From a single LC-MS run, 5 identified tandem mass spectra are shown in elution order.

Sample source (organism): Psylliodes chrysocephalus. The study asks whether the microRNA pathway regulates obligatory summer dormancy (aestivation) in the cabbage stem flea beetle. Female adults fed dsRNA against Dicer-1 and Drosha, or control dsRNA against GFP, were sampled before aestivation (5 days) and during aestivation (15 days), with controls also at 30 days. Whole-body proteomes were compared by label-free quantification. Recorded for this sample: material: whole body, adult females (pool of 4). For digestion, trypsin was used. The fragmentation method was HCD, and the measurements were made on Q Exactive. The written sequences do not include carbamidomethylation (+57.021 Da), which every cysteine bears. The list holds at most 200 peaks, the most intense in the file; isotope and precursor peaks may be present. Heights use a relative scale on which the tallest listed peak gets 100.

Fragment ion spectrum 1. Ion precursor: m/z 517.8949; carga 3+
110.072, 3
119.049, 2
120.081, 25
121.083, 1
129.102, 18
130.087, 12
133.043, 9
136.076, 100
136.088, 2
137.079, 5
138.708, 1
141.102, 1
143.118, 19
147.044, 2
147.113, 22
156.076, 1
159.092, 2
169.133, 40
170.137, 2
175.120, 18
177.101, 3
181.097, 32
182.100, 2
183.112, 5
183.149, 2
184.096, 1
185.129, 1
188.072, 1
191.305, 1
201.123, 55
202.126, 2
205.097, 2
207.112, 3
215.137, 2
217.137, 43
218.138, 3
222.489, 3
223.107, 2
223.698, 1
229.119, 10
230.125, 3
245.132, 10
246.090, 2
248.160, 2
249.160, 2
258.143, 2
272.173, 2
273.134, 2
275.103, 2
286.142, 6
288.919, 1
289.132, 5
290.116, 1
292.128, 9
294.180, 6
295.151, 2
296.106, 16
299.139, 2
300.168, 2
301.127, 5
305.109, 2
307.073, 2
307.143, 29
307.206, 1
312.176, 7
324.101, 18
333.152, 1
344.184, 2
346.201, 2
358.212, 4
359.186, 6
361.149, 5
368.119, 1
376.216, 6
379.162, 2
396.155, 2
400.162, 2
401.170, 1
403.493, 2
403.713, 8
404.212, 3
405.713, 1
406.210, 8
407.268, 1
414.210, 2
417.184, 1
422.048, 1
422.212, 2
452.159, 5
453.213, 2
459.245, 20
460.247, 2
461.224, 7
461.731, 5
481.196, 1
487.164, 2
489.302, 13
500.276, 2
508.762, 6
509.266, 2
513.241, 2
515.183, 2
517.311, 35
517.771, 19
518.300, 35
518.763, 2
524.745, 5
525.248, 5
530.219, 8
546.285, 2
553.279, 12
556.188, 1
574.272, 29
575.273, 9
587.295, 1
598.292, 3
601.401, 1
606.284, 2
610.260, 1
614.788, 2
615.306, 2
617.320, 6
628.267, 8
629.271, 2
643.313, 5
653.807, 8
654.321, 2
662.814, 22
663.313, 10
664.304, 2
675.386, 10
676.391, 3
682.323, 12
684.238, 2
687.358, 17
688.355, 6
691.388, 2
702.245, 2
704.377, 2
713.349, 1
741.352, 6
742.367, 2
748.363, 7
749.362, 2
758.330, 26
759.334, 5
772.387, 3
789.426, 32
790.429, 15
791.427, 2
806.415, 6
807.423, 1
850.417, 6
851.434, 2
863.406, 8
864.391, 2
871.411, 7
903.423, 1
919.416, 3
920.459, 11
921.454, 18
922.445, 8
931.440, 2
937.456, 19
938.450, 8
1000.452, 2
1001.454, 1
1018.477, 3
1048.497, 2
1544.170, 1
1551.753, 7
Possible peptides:
  YCYQSYIDFHR, probability 0.99
Identified fragments: 110.072 -> immonium H | 120.081 -> immonium F | 121.083 -> immonium F isotope | 133.043 -> immonium C(cam) | 136.076 -> immonium Y | 137.079 -> immonium Y isotope | 175.120 -> y1 | 230.125 -> y3++ | 295.151 -> y2-NH3 | 296.106 -> a2 | 312.176 -> y2 | 324.101 -> b2 | 344.184 -> y5++ | 361.149 -> int(YQS-H2O) | 379.162 -> int(YQS) | 400.162 -> int(DFH) | 452.159 -> int(CYQ) | 459.245 -> y3 | 460.247 -> y3 isotope | 487.164 -> b3 | 524.745 -> y8-NH3++ | 525.248 -> y8-NH3++ isotope | 574.272 -> y4 | 575.273 -> y4 isotope | 606.284 -> y9-NH3++ | 614.788 -> y9++ | 684.238 -> b5-H2O | 687.358 -> y5 | 688.355 -> y5 isotope | 702.245 -> b5 | 850.417 -> y6 | 937.456 -> y7 | 1048.497 -> y8-NH3
Probably co-isolated: DIEREDIEFVCK (3+), giving 147.113 -> y1 | 229.119 -> b2 | 307.143 -> y2 | 406.210 -> y3 | 553.279 -> y4 | 682.323 -> y5 | 758.330 -> b6 | 871.411 -> b7 | 1000.452 -> b8

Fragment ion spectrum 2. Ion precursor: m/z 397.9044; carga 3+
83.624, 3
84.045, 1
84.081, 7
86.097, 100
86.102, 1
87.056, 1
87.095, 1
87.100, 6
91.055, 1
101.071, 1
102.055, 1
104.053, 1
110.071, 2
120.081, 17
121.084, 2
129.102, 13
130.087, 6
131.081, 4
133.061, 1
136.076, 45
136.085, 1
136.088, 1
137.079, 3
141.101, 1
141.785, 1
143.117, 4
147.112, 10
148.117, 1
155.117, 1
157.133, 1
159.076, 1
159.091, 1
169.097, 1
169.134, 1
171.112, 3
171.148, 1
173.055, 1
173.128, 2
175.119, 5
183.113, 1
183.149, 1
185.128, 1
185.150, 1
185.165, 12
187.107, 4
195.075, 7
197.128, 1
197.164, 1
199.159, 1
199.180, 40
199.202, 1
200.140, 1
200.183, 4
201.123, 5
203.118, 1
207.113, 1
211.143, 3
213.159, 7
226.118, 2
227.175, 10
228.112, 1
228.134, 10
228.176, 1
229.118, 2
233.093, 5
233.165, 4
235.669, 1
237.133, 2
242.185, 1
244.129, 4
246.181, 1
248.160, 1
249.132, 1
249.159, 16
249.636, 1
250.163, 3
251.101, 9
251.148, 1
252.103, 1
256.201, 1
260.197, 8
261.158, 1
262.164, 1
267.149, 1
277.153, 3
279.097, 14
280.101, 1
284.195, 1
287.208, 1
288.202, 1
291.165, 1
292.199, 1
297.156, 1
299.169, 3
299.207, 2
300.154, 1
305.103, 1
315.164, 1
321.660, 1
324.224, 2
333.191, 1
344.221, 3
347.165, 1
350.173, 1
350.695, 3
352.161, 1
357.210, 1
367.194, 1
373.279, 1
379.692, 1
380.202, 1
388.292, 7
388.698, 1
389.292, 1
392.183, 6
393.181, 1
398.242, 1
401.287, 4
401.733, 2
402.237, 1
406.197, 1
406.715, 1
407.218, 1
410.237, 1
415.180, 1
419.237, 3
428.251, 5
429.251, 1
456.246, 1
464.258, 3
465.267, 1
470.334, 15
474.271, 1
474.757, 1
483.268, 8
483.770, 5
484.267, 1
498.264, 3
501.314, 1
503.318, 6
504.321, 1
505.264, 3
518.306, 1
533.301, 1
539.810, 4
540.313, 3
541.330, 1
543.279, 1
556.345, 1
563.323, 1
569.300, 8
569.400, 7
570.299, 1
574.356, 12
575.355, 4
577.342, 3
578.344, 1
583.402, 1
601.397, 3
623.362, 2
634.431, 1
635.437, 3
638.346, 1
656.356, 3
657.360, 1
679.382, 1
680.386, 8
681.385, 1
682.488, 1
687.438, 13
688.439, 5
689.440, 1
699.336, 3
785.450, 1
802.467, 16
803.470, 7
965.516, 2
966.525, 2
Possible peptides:
  LLYDLADKLK, probability 0.99
Identified fragments: 84.081 -> immonium K-NH3 | 86.097 -> immonium L/I | 129.102 -> y1-H2O | 130.087 -> y1-NH3 | 136.076 -> immonium Y | 137.079 -> immonium Y isotope | 147.112 -> y1 | 148.117 -> y1 isotope | 157.133 -> int(LA-CO) | 185.128 -> int(LA) | 199.180 -> a2 | 200.183 -> a2 isotope | 201.123 -> int(DL-CO) | 227.175 -> b2 | 229.118 -> int(DL) | 242.185 -> y2-H2O | 244.129 -> int(DK) | 249.159 -> int(LY-CO) | 250.163 -> int(LY-CO) isotope | 251.101 -> int(YD-CO) | 252.103 -> int(YD-CO) isotope | 260.197 -> y2 | 277.153 -> int(LY) | 279.097 -> int(YD) | 280.101 -> int(YD) isotope | 300.154 -> int(DLA) | 315.164 -> int(ADK) | 344.221 -> y6++ | 357.210 -> int(DKL) | 388.292 -> y3 | 389.292 -> y3 isotope | 392.183 -> int(LYD) | 401.733 -> y7++ | 402.237 -> y7++ isotope | 415.180 -> int(DLAD) | 428.251 -> int(LADK) | 429.251 -> int(LADK) isotope | 474.757 -> y8-NH3++ | 483.268 -> y8++ | 483.770 -> y8++ isotope | 484.267 -> y8++ 2nd isotope | 503.318 -> y4 | 504.321 -> y4 isotope | 505.264 -> b4 | 539.810 -> y9++ | 540.313 -> y9++ isotope | 556.345 -> y5-H2O | 574.356 -> y5 | 575.355 -> y5 isotope | 687.438 -> y6 | 688.439 -> y6 isotope | 689.440 -> y6 2nd isotope | 802.467 -> y7 | 803.470 -> y7 isotope

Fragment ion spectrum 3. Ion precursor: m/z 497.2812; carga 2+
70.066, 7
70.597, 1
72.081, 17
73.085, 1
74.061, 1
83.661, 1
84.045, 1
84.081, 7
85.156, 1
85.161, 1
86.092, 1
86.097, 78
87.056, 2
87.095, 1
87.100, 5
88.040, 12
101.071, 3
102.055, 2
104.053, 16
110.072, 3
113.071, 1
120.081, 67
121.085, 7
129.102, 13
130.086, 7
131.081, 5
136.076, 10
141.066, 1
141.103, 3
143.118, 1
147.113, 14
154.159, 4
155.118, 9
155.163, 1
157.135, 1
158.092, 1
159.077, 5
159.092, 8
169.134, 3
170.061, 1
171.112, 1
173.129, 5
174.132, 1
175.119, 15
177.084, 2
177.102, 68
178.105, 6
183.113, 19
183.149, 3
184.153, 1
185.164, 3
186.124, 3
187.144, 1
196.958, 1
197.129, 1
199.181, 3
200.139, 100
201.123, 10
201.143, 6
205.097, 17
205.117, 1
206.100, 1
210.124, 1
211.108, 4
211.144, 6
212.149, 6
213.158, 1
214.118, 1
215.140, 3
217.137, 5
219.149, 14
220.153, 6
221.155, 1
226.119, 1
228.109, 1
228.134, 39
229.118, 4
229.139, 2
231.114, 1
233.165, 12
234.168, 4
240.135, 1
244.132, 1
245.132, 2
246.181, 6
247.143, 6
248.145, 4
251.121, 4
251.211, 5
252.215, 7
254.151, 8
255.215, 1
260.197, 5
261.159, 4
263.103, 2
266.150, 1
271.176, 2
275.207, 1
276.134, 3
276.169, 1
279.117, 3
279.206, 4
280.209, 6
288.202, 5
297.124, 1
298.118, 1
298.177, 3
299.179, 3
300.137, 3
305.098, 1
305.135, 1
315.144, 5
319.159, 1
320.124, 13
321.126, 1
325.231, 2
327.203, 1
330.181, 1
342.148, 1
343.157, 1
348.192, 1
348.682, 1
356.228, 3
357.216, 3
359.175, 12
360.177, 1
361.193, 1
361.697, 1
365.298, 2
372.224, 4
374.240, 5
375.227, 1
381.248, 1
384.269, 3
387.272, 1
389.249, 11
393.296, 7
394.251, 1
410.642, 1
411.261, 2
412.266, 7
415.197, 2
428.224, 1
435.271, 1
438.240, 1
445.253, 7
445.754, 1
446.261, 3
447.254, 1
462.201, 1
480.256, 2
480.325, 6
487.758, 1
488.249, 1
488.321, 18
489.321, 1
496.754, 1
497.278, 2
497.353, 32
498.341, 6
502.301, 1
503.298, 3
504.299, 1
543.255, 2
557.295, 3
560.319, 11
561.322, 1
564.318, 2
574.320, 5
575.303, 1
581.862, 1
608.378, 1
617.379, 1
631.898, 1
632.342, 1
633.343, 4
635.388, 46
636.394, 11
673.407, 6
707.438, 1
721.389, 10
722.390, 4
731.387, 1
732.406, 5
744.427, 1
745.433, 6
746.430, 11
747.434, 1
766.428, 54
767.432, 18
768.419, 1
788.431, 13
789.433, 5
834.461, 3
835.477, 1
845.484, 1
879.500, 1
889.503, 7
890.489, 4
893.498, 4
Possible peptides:
  NLMFVTLR, probability 0.99
Identified fragments: 72.081 -> immonium V | 73.085 -> immonium V isotope | 74.061 -> immonium T | 86.097 -> immonium L/I | 87.056 -> a1 | 87.100 -> immonium L/I isotope | 104.053 -> immonium M | 120.081 -> immonium F | 121.085 -> immonium F isotope | 158.092 -> y1-NH3 | 173.129 -> int(VT-CO) | 174.132 -> int(VT-CO) isotope | 175.119 -> y1 | 183.113 -> int(VT-H2O) | 187.144 -> int(TL-CO) | 197.129 -> int(TL-H2O) | 200.139 -> a2 | 201.123 -> int(VT) | 201.143 -> a2 isotope | 210.124 -> b2-H2O | 211.108 -> b2-NH3 | 215.140 -> int(TL) | 217.137 -> int(LM-CO) | 219.149 -> int(FV-CO) | 228.134 -> b2 | 229.139 -> b2 isotope | 245.132 -> int(LM) | 247.143 -> int(FV) | 251.121 -> int(MF-CO) | 271.176 -> y2-NH3 | 279.117 -> int(MF) | 288.202 -> y2 | 330.181 -> int(FVT-H2O) | 342.148 -> b3-NH3 | 348.192 -> int(FVT) | 359.175 -> b3 | 360.177 -> b3 isotope | 372.224 -> y3-NH3 | 389.249 -> y3 | 488.321 -> y4 | 489.321 -> y4 isotope | 497.278 -> prec++ | 617.379 -> y5-H2O | 635.388 -> y5 | 636.394 -> y5 isotope | 766.428 -> y6 | 767.432 -> y6 isotope

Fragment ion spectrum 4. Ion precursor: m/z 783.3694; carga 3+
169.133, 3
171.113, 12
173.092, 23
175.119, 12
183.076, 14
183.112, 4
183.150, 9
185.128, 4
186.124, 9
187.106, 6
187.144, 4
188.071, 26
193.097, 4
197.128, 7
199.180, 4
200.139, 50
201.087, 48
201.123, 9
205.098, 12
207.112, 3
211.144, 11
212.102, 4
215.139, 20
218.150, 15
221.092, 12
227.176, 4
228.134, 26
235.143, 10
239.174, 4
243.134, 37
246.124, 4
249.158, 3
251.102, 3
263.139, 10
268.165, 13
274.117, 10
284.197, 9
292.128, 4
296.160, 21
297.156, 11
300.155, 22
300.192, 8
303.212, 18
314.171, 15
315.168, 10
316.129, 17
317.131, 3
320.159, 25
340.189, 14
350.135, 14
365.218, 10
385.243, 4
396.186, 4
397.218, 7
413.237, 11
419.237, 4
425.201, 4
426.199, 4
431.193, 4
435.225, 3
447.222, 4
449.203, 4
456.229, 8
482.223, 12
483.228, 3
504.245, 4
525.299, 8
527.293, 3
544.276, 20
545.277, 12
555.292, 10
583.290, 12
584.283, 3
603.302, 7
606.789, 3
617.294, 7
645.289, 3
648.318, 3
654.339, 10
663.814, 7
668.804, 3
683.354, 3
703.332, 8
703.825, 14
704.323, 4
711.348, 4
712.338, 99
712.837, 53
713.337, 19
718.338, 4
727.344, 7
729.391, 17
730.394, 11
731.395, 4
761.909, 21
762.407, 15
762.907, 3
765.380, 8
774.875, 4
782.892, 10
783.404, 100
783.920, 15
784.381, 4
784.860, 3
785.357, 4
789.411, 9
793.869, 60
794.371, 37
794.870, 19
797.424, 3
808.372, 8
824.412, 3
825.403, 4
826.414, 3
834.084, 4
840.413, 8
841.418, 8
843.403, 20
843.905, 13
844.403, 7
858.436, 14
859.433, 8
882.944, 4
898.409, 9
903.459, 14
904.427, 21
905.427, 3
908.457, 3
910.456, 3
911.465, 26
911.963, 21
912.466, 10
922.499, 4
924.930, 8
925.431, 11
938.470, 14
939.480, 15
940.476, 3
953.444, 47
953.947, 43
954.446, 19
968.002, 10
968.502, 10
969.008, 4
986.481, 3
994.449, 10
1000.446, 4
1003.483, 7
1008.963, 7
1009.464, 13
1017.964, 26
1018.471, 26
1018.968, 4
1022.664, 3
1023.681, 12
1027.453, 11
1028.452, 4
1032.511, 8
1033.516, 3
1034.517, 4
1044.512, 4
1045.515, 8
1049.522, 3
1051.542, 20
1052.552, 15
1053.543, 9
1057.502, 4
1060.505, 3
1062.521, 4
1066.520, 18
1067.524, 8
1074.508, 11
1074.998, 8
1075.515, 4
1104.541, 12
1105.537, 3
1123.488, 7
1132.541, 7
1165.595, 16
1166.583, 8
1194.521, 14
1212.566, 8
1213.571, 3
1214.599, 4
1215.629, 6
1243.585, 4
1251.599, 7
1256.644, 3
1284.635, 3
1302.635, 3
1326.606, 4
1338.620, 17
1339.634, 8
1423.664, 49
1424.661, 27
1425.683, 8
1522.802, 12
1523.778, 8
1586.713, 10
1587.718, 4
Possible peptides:
  EALEGYVYPNGKEWESMFAK, probability 0.99
Identified fragments: 173.092 -> a2 | 183.076 -> b2-H2O | 183.112 -> y3++ | 200.139 -> y2-H2O | 201.087 -> b2 | 201.123 -> y2-NH3 | 218.150 -> y2 | 296.160 -> b3-H2O | 297.156 -> int(GKE-H2O) | 300.155 -> int(LEG) | 314.171 -> b3 | 315.168 -> int(GKE) | 320.159 -> int(GYV) | 350.135 -> int(EGY) | 365.218 -> y3 | 397.218 -> int(PNGK) | 425.201 -> b4-H2O | 426.199 -> int(YVY) | 449.203 -> int(EGYV) | 482.223 -> b5-H2O | 483.228 -> b5-H2O isotope | 583.290 -> y5 | 606.789 -> y10++ | 645.289 -> b6-H2O | 663.814 -> y11++ | 703.332 -> y12-H2O++ | 703.825 -> y12-NH3++ | 704.323 -> y12-NH3++ isotope | 712.338 -> y6 | 713.337 -> y6 isotope | 785.357 -> y13-NH3++ | 793.869 -> y13++ | 794.371 -> y13++ isotope | 794.870 -> y13++ 2nd isotope | 843.403 -> y14++ | 843.905 -> y14++ isotope | 844.403 -> y14++ 2nd isotope | 898.409 -> y7 | 924.930 -> y15++ | 925.431 -> b8 | 953.444 -> y16++ | 953.947 -> y16++ isotope | 954.446 -> y16++ 2nd isotope | 1008.963 -> y17-H2O++ | 1009.464 -> y17-H2O++ isotope | 1017.964 -> y17++ | 1018.471 -> y17++ isotope | 1018.968 -> y17++ 2nd isotope | 1027.453 -> y8 | 1028.452 -> y8 isotope | 1074.508 -> y18++ | 1212.566 -> y10 | 1213.571 -> y10 isotope | 1326.606 -> y11 | 1423.664 -> y12 | 1424.661 -> y12 isotope | 1586.713 -> y13 | 1587.718 -> y13 isotope

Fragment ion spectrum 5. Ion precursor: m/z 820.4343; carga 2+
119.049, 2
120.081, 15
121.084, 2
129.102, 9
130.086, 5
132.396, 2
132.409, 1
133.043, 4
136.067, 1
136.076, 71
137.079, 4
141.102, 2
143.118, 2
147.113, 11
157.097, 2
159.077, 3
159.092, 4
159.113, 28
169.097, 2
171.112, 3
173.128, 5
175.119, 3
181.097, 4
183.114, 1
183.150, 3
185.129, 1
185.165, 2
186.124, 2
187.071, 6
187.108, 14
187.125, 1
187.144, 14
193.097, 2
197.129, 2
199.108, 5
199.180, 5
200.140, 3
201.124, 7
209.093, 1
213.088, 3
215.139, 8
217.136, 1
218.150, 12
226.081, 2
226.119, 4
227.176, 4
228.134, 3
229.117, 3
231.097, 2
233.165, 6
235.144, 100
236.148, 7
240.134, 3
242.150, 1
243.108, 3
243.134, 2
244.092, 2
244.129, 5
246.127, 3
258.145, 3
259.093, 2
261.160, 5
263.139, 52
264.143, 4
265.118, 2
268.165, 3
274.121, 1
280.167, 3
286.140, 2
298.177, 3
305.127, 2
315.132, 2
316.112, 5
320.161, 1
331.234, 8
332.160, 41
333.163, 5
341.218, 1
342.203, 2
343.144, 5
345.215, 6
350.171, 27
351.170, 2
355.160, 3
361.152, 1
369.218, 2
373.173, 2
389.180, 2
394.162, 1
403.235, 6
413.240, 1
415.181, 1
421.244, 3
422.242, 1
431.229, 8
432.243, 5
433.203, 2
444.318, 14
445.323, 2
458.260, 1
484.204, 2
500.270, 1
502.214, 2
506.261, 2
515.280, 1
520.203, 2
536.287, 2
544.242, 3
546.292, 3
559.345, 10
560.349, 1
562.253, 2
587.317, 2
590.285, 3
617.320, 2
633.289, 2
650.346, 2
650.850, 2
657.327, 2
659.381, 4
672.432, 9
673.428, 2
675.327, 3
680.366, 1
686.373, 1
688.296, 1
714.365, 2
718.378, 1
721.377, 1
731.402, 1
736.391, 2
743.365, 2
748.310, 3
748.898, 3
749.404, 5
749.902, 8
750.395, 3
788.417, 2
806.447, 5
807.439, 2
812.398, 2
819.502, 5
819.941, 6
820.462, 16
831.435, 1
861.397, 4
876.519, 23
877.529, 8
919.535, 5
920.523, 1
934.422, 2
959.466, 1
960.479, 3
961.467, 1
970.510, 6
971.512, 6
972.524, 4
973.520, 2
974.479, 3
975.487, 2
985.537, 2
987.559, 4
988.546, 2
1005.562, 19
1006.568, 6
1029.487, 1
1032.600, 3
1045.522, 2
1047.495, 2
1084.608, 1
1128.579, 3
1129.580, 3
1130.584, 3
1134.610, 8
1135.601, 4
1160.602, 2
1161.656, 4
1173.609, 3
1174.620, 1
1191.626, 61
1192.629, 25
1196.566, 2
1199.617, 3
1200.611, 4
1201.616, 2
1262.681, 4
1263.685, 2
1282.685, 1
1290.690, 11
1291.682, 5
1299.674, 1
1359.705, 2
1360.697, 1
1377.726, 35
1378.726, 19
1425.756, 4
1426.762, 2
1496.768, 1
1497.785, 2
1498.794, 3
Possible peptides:
  YVSVGEEGFLDLLAK, probability 0.99
Identified fragments: 120.081 -> immonium F | 121.084 -> immonium F isotope | 129.102 -> y1-H2O | 130.086 -> y1-NH3 | 136.076 -> immonium Y | 137.079 -> immonium Y isotope | 147.113 -> y1 | 157.097 -> int(VG) | 159.077 -> int(GE-CO) | 159.113 -> int(VS-CO) | 169.097 -> int(VS-H2O) | 185.129 -> int(LA) | 187.071 -> int(GE) | 187.108 -> int(VS) | 199.180 -> int(LL-CO) | 200.140 -> y2-H2O | 201.124 -> y2-NH3 | 218.150 -> y2 | 226.119 -> int(SVG-H2O) | 227.176 -> int(LL) | 229.117 -> int(LD) | 231.097 -> int(EE-CO) | 233.165 -> int(FL-CO) | 235.144 -> a2 | 236.148 -> a2 isotope | 244.129 -> int(SVG) | 259.093 -> int(EE) | 261.160 -> int(FL) | 263.139 -> b2 | 264.143 -> b2 isotope | 286.140 -> int(VGE) | 316.112 -> int(GEE) | 331.234 -> y3 | 332.160 -> b3-H2O | 333.163 -> b3-H2O isotope | 342.203 -> int(LDL) | 350.171 -> b3 | 373.173 -> int(SVGE) | 413.240 -> int(DLLA) | 415.181 -> int(VGEE) | 431.229 -> b4-H2O | 444.318 -> y4 | 445.323 -> y4 isotope | 506.261 -> b5 | 559.345 -> y5 | 560.349 -> y5 isotope | 587.317 -> y11-H2O++ | 672.432 -> y6 | 680.366 -> y13-H2O++ | 876.519 -> y8 | 877.529 -> y8 isotope | 987.559 -> y9-H2O | 1005.562 -> y9 | 1006.568 -> y9 isotope | 1134.610 -> y10 | 1173.609 -> y11-H2O | 1174.620 -> y11-H2O isotope | 1191.626 -> y11 | 1192.629 -> y11 isotope | 1290.690 -> y12 | 1291.682 -> y12 isotope | 1359.705 -> y13-H2O | 1360.697 -> y13-H2O isotope | 1377.726 -> y13 | 1378.726 -> y13 isotope